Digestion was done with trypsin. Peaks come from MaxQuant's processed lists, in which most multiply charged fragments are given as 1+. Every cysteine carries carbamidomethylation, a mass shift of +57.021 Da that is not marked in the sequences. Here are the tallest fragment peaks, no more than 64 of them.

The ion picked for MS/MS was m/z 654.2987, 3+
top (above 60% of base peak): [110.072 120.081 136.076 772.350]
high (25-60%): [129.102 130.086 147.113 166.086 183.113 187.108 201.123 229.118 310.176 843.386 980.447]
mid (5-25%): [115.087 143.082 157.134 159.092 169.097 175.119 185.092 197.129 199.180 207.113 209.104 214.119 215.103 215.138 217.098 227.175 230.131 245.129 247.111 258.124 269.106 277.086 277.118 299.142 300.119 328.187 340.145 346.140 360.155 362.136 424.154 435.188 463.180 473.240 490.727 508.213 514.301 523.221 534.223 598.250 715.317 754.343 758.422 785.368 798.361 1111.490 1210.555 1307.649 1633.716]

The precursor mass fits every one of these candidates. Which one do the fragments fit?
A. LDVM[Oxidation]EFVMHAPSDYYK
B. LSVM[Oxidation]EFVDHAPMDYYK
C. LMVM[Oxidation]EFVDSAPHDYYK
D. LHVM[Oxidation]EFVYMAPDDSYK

Answer A: LDVM[Oxidation]EFVMHAPSDYYK. Count of matched b and y ions: 12 for A, 5 for B, 6 for C and 2 for D.

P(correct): 0.99
Peak annotations:
ion	m/z
y1	147.11
y2	310.18
y3	473.24
y6	772.35
y7	843.39
y8	980.45
y8²⁺	490.73
y9	1111.49
y10	1210.56
y13	1633.72
b2	229.12
b3	328.19
y1-H2O	129.10
y1-NH3	130.09
y6-H2O	754.34
a2	201.12
AP internal	169.10
PS internal	185.09
DV-CO internal	187.11
HA internal	209.10
DV internal	215.10
VM[Oxidation] internal	247.11
MH internal	269.11
M[Oxidation]E internal	277.09
EF internal	277.12
PSD internal	300.12
MHA internal	340.15
DVM[Oxidation] internal	362.14
M[Oxidation]EF internal	424.15
PSDY internal	463.18
VM[Oxidation]EF internal	523.22
imm. H	110.07
imm. F	120.08
imm. Y	136.08